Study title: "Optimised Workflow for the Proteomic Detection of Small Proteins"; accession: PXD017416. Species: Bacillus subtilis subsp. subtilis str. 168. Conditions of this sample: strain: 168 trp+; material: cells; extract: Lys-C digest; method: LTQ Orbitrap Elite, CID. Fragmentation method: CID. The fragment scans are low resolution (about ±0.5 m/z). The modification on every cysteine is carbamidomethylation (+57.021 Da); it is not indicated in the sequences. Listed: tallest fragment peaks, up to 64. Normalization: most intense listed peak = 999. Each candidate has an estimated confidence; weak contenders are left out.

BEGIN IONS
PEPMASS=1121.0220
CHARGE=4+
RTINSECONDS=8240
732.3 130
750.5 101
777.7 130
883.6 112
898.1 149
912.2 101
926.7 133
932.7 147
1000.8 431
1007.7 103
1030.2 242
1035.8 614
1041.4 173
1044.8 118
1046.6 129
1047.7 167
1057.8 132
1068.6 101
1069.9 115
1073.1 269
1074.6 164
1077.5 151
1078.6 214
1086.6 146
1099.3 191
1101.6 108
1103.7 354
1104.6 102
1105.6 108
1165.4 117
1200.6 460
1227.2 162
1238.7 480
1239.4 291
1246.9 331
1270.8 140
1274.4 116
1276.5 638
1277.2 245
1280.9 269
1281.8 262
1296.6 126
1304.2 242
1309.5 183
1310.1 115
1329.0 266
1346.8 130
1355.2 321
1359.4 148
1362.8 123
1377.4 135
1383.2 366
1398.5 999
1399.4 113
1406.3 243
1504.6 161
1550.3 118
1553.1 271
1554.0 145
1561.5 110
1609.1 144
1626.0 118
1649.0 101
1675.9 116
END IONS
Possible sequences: {"TSM[Oxidation]YGVLDYSDEPLVSTDYNTNPHSAVIDGLTTMVMEDRK": 0.90}
Mods: oxidation on M3; Precursor error: +4.3 ppm; Matched intensity: 40%; Backbone bonds with an ion: 12 of 39; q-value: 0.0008; From protein: Glyceraldehyde-3-phosphate dehydrogenase 2 (gapB, O34425); Residues: 267-306; Organism: Bacillus subtilis; Observed mass: 4480.059 Da
Fragment assignments:
- 1000.8: y18 2+
- 1165.4: y21 2+
- 1246.9: y22 2+
- 1304.2: y23 2+
- 1398.5: y25 2+
- 932.7: y25 3+
- 1504.6: y27 2+
- 1553.1: y28 2+
- 1035.8: y28 3+
- 1200.6: y32 3+
- 1238.7: y33 3+
- 1276.5: y34 3+
- 1309.5: y35 3+
- 1046.6: b9
- 883.6: y16 2+ or b8